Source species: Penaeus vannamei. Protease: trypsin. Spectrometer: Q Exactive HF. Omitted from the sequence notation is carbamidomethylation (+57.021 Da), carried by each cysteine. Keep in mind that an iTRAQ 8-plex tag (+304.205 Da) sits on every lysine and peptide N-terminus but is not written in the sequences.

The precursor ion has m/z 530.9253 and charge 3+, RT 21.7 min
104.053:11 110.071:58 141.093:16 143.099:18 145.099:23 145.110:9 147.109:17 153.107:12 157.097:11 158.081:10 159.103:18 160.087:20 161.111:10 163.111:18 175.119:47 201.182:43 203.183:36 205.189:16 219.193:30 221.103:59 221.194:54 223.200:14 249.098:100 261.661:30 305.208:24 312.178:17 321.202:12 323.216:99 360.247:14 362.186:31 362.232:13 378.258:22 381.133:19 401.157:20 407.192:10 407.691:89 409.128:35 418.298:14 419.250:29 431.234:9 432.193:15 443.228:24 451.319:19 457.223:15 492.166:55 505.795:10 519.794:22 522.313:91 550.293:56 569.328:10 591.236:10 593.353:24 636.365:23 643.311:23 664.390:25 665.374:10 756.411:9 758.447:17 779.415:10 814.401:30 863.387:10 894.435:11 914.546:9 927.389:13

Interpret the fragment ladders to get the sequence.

The 3+ precursor ion, m/z 530.9253, has neutral mass 1589.754 Da.

For the y series, read from the C-terminus and start from water plus a proton (19.018):
y1 175.119: +156.101 = R
y2 312.178: +137.059 = H
y4 522.313: +210.135 = a gap that fits L/I + P (order open)
y5 593.353: +71.040 = A
y6 664.390: +71.037 = A
y7 779.415: +115.025 = D
y8 894.435: +115.020 = D
Step from the last y ion to MH+: 696.33 = a gap (residues unknown)

For the b series, read from the N-terminus and start from a proton (1.007):
b1 362.232: +361.225 = G with the terminal +304.21
b2 419.250: +57.018 = G
b3 550.293: +131.043 = M
b? 927.389: +377.096 = a gap (residues unknown)

Between the cleavages of b 550.293 and y 894.435, by the precursor mass: 147.04 = M(+15.99)

From these steps alone: GGMM(ox)DDAA[gap 210.135]HR.

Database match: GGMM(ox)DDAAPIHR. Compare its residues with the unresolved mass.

210.135 = PI (calculated 210.137)
Its calculated mass is 1589.760 Da, and the precursor gives 1589.754.

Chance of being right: 98%
Fragment ions: 175.119 = y1 +R, 312.178 = y2 +H, 522.313 = y4 +PI, 261.661 = y4++, 593.353 = y5 +A, 664.390 = y6 +A, 779.415 = y7 +D, 894.435 = y8 +D, 362.232 = b1 +G, 419.250 = b2 +G, 550.293 = b3 +M, 927.389 = b6 +M(ox)DD, 863.387 = b6-CH4SO, 104.053 = imm(M), 110.071 = imm(H)